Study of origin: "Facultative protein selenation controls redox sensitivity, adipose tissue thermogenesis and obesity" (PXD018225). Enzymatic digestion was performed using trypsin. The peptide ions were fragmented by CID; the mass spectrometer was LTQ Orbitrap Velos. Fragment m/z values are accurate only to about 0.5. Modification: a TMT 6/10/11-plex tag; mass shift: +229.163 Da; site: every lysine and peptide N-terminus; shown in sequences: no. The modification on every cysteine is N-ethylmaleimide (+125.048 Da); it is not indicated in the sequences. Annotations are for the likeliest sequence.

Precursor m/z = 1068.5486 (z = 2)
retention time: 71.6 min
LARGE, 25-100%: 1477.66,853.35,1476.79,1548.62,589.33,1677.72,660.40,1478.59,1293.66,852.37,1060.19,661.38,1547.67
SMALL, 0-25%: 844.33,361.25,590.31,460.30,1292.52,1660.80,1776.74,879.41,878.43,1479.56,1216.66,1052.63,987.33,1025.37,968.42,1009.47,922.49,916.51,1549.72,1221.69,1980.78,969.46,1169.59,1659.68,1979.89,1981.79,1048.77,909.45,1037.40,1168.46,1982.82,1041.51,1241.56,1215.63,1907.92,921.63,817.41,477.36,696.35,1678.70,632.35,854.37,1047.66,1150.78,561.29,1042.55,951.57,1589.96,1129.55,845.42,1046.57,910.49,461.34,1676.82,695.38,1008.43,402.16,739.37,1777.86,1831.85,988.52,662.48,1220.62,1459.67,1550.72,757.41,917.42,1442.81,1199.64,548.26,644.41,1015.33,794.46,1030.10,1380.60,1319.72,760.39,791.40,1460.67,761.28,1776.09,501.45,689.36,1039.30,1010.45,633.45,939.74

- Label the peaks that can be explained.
  - 548.26: y4
- 695.38: y5 +F
- 794.46: y6 +V
- 968.42: y8 +SS
- 1292.52: y11 +PQV
- 1476.79: y13 +PS
- 1547.67: y14 +A
- 1676.82: y15 +E
- 361.25: b1 +M
- 460.30: b2 +V
- 589.33: b3 +E
- 660.40: b4 +A
- 757.41: b5 +P
- 844.33: b6 +S
- 402.16: y3-H2O
- 951.57: y8-NH3
- 1459.67: y13-NH3
- 879.41: y16-H2O++
- 739.37: b5-H2O
- 1052.63: b8-NH3
- 561.29: a3
- 632.35: a4
- 461.34: b2 isotope
- 590.31: b3 isotope
- 845.42: b6 isotope
- 1460.67: y13-NH3 isotope

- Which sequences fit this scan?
  MVEAPSPQVSSVFQNMR
Certainty: 99%